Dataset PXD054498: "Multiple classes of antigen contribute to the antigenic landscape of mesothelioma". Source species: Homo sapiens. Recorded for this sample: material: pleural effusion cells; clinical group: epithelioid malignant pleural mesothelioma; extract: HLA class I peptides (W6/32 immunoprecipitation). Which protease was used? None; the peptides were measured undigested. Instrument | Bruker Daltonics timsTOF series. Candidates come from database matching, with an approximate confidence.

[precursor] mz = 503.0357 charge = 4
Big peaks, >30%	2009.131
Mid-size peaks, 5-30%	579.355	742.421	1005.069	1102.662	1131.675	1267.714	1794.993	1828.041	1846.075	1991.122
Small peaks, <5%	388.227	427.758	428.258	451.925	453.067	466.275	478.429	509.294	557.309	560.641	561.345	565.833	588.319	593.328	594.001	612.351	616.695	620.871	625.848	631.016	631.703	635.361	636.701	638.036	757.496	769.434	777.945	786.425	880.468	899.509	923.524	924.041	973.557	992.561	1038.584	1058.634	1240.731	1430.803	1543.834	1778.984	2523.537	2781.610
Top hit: TIVIRRDYLHYIRKY (0.99)
PTMs: none
Monoisotopic mass: 2008.1370 Da
Intensity explained: 64%
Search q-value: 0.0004
Protein's organism: Homo sapiens
Precursor neutral mass: 2008.114 Da
Order not fixed by the main ion series: V3-D7, R13-K14
Peaks accounted for: b7++ at 427.758; y3 at 466.275; b8++ at 509.294; b9-NH3++ at 557.309; y4-H2O at 561.345; b9++ at 565.833; y4 at 579.355; b10-NH3++ at 625.848; y14+++ at 636.701; y5 at 742.421; y7 at 992.561; prec++ at 1005.069; b10 at 1267.714; b11 at 1430.803; b12 at 1543.834; y13 at 1794.993; b14 at 1828.041; prec at 2009.131